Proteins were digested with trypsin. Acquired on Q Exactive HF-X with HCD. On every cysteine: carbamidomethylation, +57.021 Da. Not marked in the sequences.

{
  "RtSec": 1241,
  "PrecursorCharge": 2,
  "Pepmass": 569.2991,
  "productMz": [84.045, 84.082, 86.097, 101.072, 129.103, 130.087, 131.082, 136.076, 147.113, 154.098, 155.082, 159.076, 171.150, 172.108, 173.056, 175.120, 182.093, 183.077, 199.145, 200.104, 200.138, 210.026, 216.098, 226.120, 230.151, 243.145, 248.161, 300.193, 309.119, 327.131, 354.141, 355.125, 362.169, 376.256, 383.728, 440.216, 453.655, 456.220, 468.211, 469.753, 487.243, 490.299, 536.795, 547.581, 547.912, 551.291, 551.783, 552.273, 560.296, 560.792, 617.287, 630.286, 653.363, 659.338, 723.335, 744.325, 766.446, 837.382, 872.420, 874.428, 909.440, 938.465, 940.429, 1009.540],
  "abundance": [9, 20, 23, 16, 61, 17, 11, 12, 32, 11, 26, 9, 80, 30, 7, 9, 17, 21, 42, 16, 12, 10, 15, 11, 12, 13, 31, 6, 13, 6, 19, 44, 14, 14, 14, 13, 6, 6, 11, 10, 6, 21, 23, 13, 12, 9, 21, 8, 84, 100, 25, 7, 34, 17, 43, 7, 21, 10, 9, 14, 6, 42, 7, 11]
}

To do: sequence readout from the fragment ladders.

The neutral mass is 1136.584 Da for the 2+ precursor at m/z 569.2991.

Take water plus a proton (19.018) as the start and read the y series from the C-terminus:
y1 147.113: +128.095 = K
y2 248.161: +101.048 = T
y3 376.256: +128.095 = K
y4 490.299: +114.043 = N
y5 653.363: +163.064 = Y
y6 766.446: +113.083 = L/I
y? 1009.540: +243.094 = possibly D + Q, or E + N, or G + W
What remains between the final y ion and the whole peptide (MH+)? 128.05 = Q

Putting the steps together: Q<gap 243.094>LYNKTK. This is not a full sequence. Read L as L or I.

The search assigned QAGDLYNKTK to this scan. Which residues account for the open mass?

The gap of 243.094 is AGD, calculated 243.086.
The peptide's calculated mass is 1136.583 Da.

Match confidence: 0.99
What each peak is:
imm(Q-NH3) 84.045
imm(K-NH3) 84.082
imm(L/I) 86.097
a1 101.072
y1-H2O 129.103
y1-NH3 130.087
imm(Y) 136.076
y1 147.113
a2 172.108
internal GD 173.056
b2-H2O 182.093
b2-NH3 183.077
b2 200.104
y2-H2O 230.151
internal NK 243.145
y2 248.161
b4-H2O 354.141
b4-NH3 355.125
y3 376.256
y6²⁺ 383.728
b5-NH3 468.211
y8²⁺ 469.753
b9-H2O²⁺ 487.243
y4 490.299
precursor-H2O²⁺ 560.296
precursor-NH3²⁺ 560.792
b6-H2O 630.286
y5 653.363
b7-H2O 744.325
y6 766.446
b8-H2O 872.420
y9 1009.540